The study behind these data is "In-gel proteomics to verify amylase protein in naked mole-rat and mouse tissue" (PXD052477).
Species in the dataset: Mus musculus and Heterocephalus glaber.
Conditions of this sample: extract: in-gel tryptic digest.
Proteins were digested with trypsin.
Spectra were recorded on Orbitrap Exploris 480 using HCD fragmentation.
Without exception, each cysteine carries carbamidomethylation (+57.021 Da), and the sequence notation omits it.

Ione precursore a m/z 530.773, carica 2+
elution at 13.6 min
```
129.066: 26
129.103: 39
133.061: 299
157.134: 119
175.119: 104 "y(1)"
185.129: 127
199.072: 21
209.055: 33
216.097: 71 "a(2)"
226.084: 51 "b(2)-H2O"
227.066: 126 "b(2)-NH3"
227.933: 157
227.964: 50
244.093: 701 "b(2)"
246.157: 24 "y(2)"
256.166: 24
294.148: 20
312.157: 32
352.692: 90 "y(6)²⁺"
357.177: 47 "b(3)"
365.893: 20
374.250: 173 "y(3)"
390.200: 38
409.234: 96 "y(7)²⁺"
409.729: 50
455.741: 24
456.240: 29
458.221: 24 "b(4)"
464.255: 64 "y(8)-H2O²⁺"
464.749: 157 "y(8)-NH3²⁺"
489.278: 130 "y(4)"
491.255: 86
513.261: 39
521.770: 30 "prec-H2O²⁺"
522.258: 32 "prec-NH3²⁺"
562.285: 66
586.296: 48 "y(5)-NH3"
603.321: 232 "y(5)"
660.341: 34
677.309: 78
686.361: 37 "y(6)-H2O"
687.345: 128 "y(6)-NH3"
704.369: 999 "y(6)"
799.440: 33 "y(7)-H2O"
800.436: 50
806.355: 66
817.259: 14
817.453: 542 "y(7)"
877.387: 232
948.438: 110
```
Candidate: DQLTNDKAR - 50% / DQITNDKAR - 50%
Precursor neutral mass: 1059.531 Da